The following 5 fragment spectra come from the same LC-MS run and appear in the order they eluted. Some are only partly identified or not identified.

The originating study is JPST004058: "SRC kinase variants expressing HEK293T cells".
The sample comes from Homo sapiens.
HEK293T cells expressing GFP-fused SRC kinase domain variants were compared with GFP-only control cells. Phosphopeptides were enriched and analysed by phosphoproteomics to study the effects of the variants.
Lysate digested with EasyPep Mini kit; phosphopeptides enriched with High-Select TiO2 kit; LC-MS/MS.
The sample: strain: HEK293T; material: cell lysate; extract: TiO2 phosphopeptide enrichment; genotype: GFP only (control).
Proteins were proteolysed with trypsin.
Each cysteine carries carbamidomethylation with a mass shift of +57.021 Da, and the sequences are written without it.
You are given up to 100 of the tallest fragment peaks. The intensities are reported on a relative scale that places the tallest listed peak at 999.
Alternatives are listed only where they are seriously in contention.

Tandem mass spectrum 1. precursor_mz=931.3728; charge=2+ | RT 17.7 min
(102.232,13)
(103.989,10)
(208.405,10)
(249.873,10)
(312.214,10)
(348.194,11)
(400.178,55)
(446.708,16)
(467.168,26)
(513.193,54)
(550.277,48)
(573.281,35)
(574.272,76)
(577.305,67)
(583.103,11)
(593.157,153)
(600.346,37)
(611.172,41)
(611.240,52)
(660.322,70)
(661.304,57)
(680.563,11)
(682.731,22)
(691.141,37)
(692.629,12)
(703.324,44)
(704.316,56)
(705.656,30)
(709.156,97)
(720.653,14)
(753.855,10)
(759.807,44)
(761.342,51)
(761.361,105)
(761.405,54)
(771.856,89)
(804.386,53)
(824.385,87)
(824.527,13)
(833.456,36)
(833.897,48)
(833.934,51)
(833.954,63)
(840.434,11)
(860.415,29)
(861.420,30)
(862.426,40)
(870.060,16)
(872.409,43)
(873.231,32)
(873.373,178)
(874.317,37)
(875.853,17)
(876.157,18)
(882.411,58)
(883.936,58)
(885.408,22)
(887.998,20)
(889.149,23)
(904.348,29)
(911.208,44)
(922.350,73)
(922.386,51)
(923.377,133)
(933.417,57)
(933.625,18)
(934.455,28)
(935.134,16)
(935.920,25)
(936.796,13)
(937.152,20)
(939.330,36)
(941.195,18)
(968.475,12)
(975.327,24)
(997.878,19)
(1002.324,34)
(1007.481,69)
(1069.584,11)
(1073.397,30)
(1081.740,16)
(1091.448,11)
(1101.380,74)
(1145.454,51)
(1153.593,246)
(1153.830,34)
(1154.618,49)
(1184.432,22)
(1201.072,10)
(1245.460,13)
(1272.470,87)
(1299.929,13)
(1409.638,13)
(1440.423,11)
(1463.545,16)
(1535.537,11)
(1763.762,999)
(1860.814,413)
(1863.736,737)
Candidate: S(+79.97)EASSS(+79.97)PPVVTSSSHSR
Est. probability: 70%
Could also be: S(+79.97)EASS(+79.97)SPPVVTSSSHSR 10%; other 20%
Labelled peaks under the best match:
| m/z | ion |
|---|---|
| 1153.593 | y11 |
| 761.361 | y7 |
| 709.156 | b6 |
| 1101.380 | b10 |
| 922.350 | prec-H2O 2+ |
| 577.305 | y11 2+ |
| 704.316 | y13 2+ |
| 611.172 | b6-H3PO4 |
| 691.141 | b6-H2O |
| 573.281 | y5 |
| 1002.324 | b9 |
| 1073.397 | a10 |
| 861.420 | y8 M+1 |
| 860.415 | y8 |
| 904.348 | b9-H3PO4 |
| 1184.432 | b11-H2O |
| 1463.545 | b14 |

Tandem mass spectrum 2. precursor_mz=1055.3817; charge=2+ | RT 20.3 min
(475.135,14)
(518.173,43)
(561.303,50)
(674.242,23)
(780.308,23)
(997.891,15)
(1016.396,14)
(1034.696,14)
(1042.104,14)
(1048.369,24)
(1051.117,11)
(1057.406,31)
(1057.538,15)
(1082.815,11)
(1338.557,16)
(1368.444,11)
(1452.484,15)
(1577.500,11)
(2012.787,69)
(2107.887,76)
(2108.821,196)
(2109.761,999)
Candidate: MPCESS(+79.97)PPESADT(+79.97)PTSTR
Est. probability: 40%
Could also be: MPCES(+79.97)SPPESADT(+79.97)PTSTR 10%; other 50%
Labelled peaks under the best match:
| m/z | ion |
|---|---|
| 2109.761 | prec |
| 561.303 | y5 |
| 518.173 | b4 |
| 1338.557 | y12 |
| 1368.444 | b12 |

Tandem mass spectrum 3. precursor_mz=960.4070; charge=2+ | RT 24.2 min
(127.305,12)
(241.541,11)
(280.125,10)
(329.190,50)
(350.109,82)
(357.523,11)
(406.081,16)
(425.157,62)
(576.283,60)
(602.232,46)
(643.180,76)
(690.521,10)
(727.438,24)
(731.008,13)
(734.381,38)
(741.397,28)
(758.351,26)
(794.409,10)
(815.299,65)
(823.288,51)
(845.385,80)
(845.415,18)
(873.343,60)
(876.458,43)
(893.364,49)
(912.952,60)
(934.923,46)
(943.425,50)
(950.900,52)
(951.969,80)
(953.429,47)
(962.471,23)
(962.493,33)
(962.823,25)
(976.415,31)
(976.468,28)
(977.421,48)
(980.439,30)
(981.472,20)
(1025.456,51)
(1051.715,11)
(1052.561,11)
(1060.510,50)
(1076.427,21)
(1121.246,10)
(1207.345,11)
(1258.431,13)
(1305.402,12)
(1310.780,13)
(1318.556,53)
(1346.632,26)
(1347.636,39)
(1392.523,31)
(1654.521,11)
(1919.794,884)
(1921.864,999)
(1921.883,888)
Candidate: LEEDDGDVAMSDAQDGPR
Est. probability: 90%
Mods: none; Formula: C75H118N22O35S; Intensity explained: 26%; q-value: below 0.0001; From protein: Nuclear RNA export factor 1 (NXF1, Q9UBU9); Taxon: Homo sapiens; Residues the ladder does not order: L1-D5, G6-V8, D12-D15, G16-R18
Labelled peaks:
| m/z | ion |
|---|---|
| 1919.794 | prec |
| 845.385 | y8 |
| 873.343 | b8 |
| 1318.556 | y13 |
| 329.190 | y3 |
| 602.232 | b5 |
| 976.415 | y9 |
| 758.351 | y7 |

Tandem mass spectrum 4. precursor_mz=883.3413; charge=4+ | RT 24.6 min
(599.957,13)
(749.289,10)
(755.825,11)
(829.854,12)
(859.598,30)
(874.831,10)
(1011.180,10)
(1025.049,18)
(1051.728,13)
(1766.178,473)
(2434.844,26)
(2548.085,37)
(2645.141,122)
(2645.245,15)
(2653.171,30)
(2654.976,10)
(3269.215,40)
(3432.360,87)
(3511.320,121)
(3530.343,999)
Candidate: EGEAAGGDHETES(+79.97)TSDKETDIDDRYGDLDS(+79.97)R
Est. probability: 10%
Could also be: EGEAAGGDHETESTS(+79.97)DKETDIDDRYGDLDS(+79.97)R 10%; EGEAAGGDHET(+79.97)ESTSDKETDIDDRYGDLDS(+79.97)R 5%; EGEAAGGDHETEST(+79.97)SDKETDIDDRYGDLDS(+79.97)R 5%; other 70%
Labelled peaks under the best match:
| m/z | ion |
|---|---|
| 3530.343 | prec |
| 1025.049 | y26 3+ |

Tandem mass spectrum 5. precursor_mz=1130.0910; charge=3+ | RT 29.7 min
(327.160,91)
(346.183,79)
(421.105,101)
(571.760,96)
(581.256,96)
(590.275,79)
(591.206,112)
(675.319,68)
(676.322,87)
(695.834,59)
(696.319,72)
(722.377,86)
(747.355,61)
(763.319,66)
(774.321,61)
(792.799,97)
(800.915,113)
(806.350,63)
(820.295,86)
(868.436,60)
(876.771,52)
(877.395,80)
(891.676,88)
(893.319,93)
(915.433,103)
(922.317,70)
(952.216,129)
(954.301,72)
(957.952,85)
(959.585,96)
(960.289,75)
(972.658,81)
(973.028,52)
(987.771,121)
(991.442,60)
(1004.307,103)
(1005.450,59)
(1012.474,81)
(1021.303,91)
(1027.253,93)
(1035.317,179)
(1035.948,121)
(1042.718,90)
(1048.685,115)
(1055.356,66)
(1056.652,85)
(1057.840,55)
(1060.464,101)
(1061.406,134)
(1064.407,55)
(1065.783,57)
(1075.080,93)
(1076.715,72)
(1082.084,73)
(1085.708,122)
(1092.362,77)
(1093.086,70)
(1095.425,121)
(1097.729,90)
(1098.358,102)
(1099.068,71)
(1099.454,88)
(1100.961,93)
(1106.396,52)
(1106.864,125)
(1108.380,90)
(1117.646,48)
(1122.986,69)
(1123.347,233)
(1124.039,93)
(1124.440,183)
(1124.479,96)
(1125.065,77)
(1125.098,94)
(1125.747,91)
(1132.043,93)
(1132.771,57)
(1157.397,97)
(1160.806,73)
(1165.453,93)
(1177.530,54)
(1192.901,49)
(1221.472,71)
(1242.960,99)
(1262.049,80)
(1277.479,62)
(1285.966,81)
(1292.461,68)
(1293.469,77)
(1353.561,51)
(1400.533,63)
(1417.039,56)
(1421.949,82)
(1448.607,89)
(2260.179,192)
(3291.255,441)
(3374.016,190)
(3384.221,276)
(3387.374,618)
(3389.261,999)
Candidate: ADMEENEEIS(+79.97)SDEEET(+79.97)NVTAQAMQSNNGR
Est. probability: 30%
Could also be: ADMEENEEIS(+79.97)S(+79.97)DEEETNVTAQAMQSNNGR 25%; ADMEENEEISS(+79.97)DEEET(+79.97)NVTAQAMQSNNGR 25%; other 20%
Labelled peaks under the best match:
| m/z | ion |
|---|---|
| 1061.406 | b9 |
| 877.395 | y8 |
| 346.183 | y3 |
| 675.319 | y6 |
| 806.350 | y7 |
| 695.834 | y13 2+ |
| 1005.450 | y9 |
| 1177.530 | y11 |